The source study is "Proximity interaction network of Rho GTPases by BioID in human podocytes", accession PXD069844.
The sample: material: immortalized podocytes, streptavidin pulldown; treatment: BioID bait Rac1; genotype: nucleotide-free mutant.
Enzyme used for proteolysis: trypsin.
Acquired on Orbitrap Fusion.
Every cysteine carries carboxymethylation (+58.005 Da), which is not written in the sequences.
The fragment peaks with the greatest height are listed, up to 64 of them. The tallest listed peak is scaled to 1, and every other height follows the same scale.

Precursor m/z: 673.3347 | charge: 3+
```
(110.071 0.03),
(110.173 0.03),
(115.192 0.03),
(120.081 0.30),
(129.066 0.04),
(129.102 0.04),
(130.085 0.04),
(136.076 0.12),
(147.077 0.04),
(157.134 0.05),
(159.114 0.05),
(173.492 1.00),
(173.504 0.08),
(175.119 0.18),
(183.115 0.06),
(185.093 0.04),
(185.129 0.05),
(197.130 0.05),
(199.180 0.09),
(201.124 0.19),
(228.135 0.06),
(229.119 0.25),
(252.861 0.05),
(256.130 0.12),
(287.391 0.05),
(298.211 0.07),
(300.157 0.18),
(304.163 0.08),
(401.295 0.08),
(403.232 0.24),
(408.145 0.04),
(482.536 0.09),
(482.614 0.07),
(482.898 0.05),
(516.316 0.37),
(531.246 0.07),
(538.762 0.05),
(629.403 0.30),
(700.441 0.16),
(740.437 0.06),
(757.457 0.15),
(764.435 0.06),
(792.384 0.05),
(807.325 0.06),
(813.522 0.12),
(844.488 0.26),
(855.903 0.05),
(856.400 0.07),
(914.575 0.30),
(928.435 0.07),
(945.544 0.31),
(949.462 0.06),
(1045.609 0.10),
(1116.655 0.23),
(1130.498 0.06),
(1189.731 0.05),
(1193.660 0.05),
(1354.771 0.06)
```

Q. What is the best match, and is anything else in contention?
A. {"SSVQEFM(+15.99)TFTSQLIVER": "99%"}

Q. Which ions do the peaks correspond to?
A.
  516.32 y4
  945.54 y8
  629.40 y5
  120.08 imm(F)
  844.49 y7
  403.23 y3
  175.12 y1
  757.46 y6
  256.13 b3-H2O
  304.16 y2
  531.25 b5
  807.33 b7-H2O
  740.44 y6-NH3
  1193.66 y10
  147.08 a2

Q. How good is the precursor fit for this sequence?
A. The error is -0.2 ppm relative to the theoretical m/z of 673.3348.

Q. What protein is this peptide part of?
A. Synaptobrevin homolog YKT6 (YKT6, O15498), residues 34 to 50.